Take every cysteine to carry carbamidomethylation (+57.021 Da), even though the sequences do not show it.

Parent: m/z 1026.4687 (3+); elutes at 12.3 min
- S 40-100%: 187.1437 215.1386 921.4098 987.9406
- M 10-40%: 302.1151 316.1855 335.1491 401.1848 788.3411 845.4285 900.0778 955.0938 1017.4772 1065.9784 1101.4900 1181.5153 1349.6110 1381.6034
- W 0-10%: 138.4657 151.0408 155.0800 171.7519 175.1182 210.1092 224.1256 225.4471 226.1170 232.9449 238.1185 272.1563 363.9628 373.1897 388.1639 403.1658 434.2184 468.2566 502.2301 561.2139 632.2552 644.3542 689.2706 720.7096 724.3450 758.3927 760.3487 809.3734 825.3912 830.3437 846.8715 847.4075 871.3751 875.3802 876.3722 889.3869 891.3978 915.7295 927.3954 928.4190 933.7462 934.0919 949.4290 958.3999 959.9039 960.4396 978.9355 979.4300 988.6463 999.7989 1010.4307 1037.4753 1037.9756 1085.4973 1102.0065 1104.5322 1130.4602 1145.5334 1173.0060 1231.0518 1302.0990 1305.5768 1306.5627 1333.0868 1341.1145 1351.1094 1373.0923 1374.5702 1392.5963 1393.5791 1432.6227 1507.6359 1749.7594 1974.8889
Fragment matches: 175.1182 (y1+); 335.1491 (y2+); 434.2184 (y3+); 644.3542 (y5+); 758.3927 (y7+); 845.4285 (y8+); 1017.4772 (y10+); 1145.5334 (y11+); 1305.5768 (y12+); 1392.5963 (y13+); 1507.6359 (y14+); 846.8715 (y16++); 1749.7594 (y17+); 875.3802 (y17++); 1974.8889 (y19+); 987.9406 (y19++); 1037.4753 (y20++); 1065.9784 (y21++); 1101.4900 (y22++); 1181.5153 (y23++); 1231.0518 (y24++); 1333.0868 (y26++); 1381.6034 (y27++); 921.4098 (y27+++); 955.0938 (y28+++); 215.1386 (b2+); 316.1855 (b3+); 1374.5702 (y13-H2O+); 978.9355 (y19-H2O++); 979.4300 (y19-NH3++); 1173.0060 (y23-NH3++); 1349.6110 (y27-CH4SO++); 1373.0923 (y27-NH3++); 1085.4973 (b11-H2O+); 187.1437 (a2+); 155.0800 (int PG); 226.1170 (int PQ); 302.1151 (int PGM(+15.99)); 373.1897 (int LVC); 388.1639 (int VCAG); 401.1848 (int PGM(+15.99)V); 403.1658 (int TPGM(+15.99)); 468.2566 (int PQGGK); 561.2139 (int PGM(+15.99)VC); 632.2552 (int PGM(+15.99)VCA)
Best hit: TITPGM(+15.99)VCAGVPQGGKDSCQGDSGGPLVCR
How sure: 0.99
Modified residues: oxidation on M6
Chemical formula: C123H205N39O45S4
Matched intensity: 75%
Protein match: Kallikrein-14 (KLK14, Q9P0G3)
Position in protein: 198-227
Protein's organism: Homo sapiens
Order not shown by the fragments: T1-I2, G5-M6, P12-Q13, G15-K16, G21-D22, P26-L27

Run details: The sample derives from Homo sapiens. The proteins had been digested by trypsin. Ion dissociation was performed by HCD.